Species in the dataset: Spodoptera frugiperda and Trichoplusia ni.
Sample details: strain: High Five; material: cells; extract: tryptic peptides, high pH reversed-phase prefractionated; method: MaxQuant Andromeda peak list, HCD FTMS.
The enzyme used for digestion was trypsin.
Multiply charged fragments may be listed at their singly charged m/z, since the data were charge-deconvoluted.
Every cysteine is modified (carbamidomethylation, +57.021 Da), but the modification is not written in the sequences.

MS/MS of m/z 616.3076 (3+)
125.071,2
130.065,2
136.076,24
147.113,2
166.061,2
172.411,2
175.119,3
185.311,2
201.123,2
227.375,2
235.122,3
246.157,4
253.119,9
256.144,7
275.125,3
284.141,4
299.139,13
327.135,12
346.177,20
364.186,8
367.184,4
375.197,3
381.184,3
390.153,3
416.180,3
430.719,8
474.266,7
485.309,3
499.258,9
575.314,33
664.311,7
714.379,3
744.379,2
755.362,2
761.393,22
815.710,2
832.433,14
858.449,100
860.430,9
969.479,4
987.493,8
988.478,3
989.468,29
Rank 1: PHKEDGPVEPWTVEAR - confident
Modified residues: none | Molecular formula: C82H123N23O26 | Calculated monoisotopic mass: 1845.9010 Da | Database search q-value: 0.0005 | Protein's organism: Trichoplusia ni | Measured neutral mass: 1845.901 Da | Order not shown by the fragments: P1-H2, K3-G6
Matched peaks:
* 175.12 = y_1
* 201.12 = TV internal
* 235.12 = b_2
* 246.16 = y_2
* 256.14 = PW-CO internal
* 284.14 = PW internal
* 375.20 = y_3
* 381.18 = b_7++
* 430.72 = b_8++
* 474.27 = y_4
* 575.31 = y_5
* 664.31 = b_6
* 744.38 = y_6-NH3
* 761.39 = y_6
* 832.43 = a_8
* 858.45 = y_7
* 860.43 = b_8
* 969.48 = y_8-H2O
* 987.49 = y_8
* 989.47 = b_9